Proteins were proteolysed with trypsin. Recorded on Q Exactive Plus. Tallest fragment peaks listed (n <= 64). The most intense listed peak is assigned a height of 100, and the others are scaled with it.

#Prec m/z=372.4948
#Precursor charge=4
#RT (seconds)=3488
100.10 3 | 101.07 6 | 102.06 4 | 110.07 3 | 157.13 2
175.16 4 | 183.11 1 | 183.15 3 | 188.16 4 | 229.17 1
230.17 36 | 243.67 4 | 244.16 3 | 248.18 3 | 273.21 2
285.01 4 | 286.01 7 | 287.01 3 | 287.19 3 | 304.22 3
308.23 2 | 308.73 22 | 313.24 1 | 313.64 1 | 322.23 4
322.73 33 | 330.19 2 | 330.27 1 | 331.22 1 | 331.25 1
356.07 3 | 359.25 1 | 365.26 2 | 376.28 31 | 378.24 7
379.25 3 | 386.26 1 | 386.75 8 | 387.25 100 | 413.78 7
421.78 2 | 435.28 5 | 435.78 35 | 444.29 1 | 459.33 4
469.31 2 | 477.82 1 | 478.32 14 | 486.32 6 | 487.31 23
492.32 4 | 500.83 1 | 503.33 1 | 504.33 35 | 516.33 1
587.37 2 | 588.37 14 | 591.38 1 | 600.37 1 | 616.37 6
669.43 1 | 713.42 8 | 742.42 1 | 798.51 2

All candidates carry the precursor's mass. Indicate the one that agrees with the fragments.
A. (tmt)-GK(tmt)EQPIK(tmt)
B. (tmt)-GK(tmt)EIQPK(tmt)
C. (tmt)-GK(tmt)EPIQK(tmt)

Candidate C: (tmt)-GK(tmt)EPIQK(tmt). The b and y ion matches total 4 for A, 4 for B and 7 for C.

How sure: almost certain, 99%
Fragment matches: immonium Q (101.07), immonium E (102.06), tag ion (230.17), y2-NH3++ (244.16), b1 (287.19), b2++ (322.73), y1-NH3 (359.25), y1 (376.28), b3-H2O++ (378.24), b3++ (387.25), b4++ (435.78), y2-H2O (486.32), y2-NH3 (487.31), b5++ (492.32), y2 (504.33)